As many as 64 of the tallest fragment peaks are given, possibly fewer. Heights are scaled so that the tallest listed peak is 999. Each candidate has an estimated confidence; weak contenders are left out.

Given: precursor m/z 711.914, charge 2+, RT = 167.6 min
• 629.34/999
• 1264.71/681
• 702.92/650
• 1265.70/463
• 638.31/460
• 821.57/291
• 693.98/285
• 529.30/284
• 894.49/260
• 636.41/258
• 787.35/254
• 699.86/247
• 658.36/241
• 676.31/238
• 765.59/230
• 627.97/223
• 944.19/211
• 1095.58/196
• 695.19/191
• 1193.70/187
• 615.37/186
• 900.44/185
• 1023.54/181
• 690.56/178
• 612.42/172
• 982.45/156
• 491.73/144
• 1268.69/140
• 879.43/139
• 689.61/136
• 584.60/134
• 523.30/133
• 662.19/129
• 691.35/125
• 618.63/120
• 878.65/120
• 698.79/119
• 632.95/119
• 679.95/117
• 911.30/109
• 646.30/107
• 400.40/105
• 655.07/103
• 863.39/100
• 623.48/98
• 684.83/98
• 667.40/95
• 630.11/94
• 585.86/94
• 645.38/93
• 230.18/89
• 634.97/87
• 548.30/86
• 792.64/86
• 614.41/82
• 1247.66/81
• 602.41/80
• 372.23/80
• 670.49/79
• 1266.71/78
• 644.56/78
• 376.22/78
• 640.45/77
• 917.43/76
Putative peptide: [TMT6plex]-GLEEEFLK[TMT6plex]
Certainty: 95%
Could also be: [TMT6plex]-GLEEELFK[TMT6plex] - 5%
The peaks leave doubt about the order of one residue pair.
Modifications: a TMT 6/10/11-plex tag on the N-terminus and a TMT 6/10/11-plex tag on K8
Calculated mass: 1421.8172 Da
Explained intensity: 23%
Backbone bonds with an ion: 5 of 7
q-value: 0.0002
Observed mass: 1421.813 Da
Stretches of unproven order: G1-L2, F6-L7
What each peak is under the best match:
mz,ion
372.23,a2
376.22,y1
400.40,b2
529.30,b3
636.41,y3
640.45,b4-H2O
658.36,b4
702.92,precursor-H2O++
765.59,y4
787.35,b5
894.49,y5
917.43,b6-NH3
1023.54,y6

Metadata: Organism of origin: Rattus norvegicus. Sample conditions: strain: Han Wistar (RjHan:WI); time: 12 weeks on diet; diet: CDAA and CSAA animals mixed in one TMT plex. Peptides were generated by digestion with trypsin. These are CID spectra acquired on Orbitrap Fusion Lumos. Expect fragment mass errors of up to 0.5 m/z.